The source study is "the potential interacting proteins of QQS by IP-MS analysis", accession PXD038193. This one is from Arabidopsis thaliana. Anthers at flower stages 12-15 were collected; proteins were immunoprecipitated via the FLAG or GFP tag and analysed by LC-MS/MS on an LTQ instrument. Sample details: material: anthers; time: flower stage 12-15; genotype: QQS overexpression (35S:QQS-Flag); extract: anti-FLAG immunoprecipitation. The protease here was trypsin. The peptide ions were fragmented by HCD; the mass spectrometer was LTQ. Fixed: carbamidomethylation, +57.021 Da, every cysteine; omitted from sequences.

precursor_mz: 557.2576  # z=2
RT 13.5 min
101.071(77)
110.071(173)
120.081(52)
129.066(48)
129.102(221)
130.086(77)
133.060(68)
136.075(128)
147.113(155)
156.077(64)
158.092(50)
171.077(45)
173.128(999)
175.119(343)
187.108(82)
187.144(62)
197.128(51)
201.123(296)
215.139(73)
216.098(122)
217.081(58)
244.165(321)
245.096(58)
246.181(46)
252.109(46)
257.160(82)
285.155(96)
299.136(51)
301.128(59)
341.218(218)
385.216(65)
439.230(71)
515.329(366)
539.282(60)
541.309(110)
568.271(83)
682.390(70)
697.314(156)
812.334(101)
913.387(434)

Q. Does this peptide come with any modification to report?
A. No.

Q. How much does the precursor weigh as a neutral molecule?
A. The calculation (m/z − 1.00728) × 2 returns 1112.501 Da.

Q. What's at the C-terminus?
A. Arginine, i.e. R.

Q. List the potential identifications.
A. SITDEEYTR, probability 0.99

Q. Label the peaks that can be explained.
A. y1 = 175.119 | y3 = 439.230 | y4 = 568.271 | y5 = 697.314 | y6 = 812.334 | y7 = 913.387 | b2 = 201.123 | y1-NH3 = 158.092 | a2 = 173.128 | internal IT-CO = 187.144 | internal IT-H2O = 197.128 | internal IT = 215.139 | internal TD = 217.081 | imm. Y = 136.075